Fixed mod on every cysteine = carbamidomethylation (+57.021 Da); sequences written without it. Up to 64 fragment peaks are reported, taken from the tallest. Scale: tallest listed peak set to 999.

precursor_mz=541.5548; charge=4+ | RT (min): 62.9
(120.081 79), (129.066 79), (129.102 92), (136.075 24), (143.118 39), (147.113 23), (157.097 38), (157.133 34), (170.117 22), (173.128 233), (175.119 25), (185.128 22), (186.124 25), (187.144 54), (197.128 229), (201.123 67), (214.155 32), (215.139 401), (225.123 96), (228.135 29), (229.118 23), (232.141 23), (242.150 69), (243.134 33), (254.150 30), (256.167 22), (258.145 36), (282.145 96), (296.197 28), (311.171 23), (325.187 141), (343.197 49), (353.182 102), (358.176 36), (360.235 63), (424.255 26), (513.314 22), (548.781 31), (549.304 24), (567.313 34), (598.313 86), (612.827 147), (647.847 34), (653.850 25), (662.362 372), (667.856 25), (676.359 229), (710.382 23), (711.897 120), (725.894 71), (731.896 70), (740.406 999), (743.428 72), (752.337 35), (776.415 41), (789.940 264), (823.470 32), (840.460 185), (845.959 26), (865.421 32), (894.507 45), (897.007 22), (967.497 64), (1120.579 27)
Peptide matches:
* EIGALTVGVVTRPFSFEGRK - low
* ELGALTVGVVTRPFSFEGRK - low
Interpreted peaks, taking the likeliest candidate: y1 at 147.113, y3 at 360.235, y8 at 967.497, y10^2+ at 612.827, y11^2+ at 662.362, y12^2+ at 711.897, y13^2+ at 740.406, y14^2+ at 789.940, y15^2+ at 840.460, y16^2+ at 897.007, b2 at 243.134, y1-H2O at 129.102, y11-NH3^2+ at 653.850, y13-NH3^2+ at 731.896, b2-H2O at 225.123, b3-H2O at 282.145, b4-H2O at 353.182, b6-H2O at 567.313, a2 at 215.139, internal-GA at 129.066, internal-VG at 157.097, internal-AL-CO at 157.133, internal-TV-CO at 173.128, internal-AL at 185.128, internal-TV at 201.123, internal-IGA at 242.150, internal-VGV at 256.167, internal-TVG at 258.145, internal-GALT at 343.197, imm(F) at 120.081

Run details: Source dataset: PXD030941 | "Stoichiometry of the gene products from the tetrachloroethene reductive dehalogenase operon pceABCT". Sample source (organism): Dehalobacter restrictus. Digestion was done with trypsin. The instrument was Orbitrap Exploris 480, and the fragmentation method was HCD.